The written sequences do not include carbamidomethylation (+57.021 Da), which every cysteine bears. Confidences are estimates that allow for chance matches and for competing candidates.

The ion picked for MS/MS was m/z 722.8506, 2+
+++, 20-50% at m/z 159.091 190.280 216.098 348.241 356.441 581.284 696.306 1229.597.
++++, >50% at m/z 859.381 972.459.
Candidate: TNSGLLYDFVCR, probability 0.90
Theoretical neutral mass: 1443.6816 Da
Mass error: +3.5 ppm
Bonds covered: 5 of 11
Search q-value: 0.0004
Order not shown by the fragments: T1-N2, S3-L5, F9-R12
Peak annotations: [(859.381, "y6+"), (972.459, "y7+"), (1229.597, "y10+"), (696.306, "y5+"), (581.284, "y4+"), (216.098, "b2+")]

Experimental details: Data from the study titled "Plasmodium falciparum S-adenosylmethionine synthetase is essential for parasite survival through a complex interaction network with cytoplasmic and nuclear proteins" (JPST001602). The sample: organism: Plasmodium falciparum; strain: NF54; extract: streptavidin pull-down of biotinylated proteins; method: nanoLC-MS/MS Orbitrap Exploris 480 DDA positive mode. The sample was digested using trypsin. Fragmentation was done with HCD.